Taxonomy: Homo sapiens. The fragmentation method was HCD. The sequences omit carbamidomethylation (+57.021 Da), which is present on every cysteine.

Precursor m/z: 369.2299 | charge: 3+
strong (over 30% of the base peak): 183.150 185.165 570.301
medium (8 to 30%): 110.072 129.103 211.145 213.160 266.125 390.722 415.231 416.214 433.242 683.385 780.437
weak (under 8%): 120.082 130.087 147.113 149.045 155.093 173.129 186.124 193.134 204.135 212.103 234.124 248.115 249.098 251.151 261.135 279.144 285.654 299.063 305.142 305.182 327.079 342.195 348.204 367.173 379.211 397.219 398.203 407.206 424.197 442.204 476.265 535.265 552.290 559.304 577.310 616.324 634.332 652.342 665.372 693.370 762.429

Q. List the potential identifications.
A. LVIPLHQTGK (prob. 99%)

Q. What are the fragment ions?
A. 185.165 (a2) | 570.301 (y5) | 183.150 (int IP-CO) | 780.437 (y7) | 213.160 (b2) | 683.385 (y6) | 211.145 (int IP) | 266.125 (int HQ) | 110.072 (immonium H) | 129.103 (y1-H2O) | 416.214 (y4-NH3) | 433.242 (y4) | 390.722 (y7²⁺) | 415.231 (y4-H2O) | 552.290 (y5-H2O) | 348.204 (int PLH) | 305.182 (y3) | 251.151 (int LH) | 147.113 (y1) | 476.265 (int PLHQ) | 130.087 (y1-NH3) | 204.135 (y2) | 379.211 (int LHQ) | 634.332 (int PLHQTG) | 186.124 (y2-H2O) | 762.429 (y7-H2O) | 665.372 (y6-H2O) | 577.310 (int PLHQT) | 424.197 (int HQTG) | 285.654 (y5²⁺) | 367.173 (int HQT) | 342.195 (y6²⁺)